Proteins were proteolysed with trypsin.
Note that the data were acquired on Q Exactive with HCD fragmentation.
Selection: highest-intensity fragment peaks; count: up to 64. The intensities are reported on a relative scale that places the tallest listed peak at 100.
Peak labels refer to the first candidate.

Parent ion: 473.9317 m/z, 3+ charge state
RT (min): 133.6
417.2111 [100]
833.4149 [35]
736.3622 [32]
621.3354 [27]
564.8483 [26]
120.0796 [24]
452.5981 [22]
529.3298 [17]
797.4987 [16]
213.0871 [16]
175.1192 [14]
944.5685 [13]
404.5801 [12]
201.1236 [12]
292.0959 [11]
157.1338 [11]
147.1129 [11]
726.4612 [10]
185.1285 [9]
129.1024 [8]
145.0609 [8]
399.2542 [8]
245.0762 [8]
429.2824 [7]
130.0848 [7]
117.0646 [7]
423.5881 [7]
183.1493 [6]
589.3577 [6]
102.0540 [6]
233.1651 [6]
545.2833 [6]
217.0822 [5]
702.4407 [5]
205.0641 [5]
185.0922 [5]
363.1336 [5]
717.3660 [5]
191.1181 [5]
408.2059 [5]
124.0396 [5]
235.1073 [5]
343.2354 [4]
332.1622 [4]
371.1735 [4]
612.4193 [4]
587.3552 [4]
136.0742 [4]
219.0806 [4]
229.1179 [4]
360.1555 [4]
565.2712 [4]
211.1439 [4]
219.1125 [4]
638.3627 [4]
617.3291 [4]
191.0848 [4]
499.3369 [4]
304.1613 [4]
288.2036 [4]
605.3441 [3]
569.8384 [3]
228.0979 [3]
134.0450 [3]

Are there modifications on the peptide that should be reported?
Yes, specifically oxidation on M3.

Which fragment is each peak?
147.1129 -> y1 +K, 343.2354 -> y3 +PV, 499.3369 -> y4 +R, 612.4193 -> y5 +L, 726.4612 -> y6 +N, 797.4987 -> y7 +A, 399.2542 -> y7 2+, 944.5685 -> y8 +F, 529.3298 -> y9 2+ +L, 564.8483 -> y10 2+ +A, 638.3627 -> y11 2+ +M(+15.99), 145.0609 -> b2 +SG, 292.0959 -> b3 +M(+15.99), 363.1336 -> b4 +A, 129.1024 -> y1-H2O, 130.0848 -> y1-NH3, 228.0979 -> b3-CH4SO, 117.0646 -> a2, 452.5981 -> precursor-CH4SO 3+, 332.1622 -> int(M(+15.99)AL), 120.0796 -> imm(F)

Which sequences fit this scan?
SGM(+15.99)ALFANLRPVK
Probability correct: 99%

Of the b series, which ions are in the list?
b2, b3 and b4.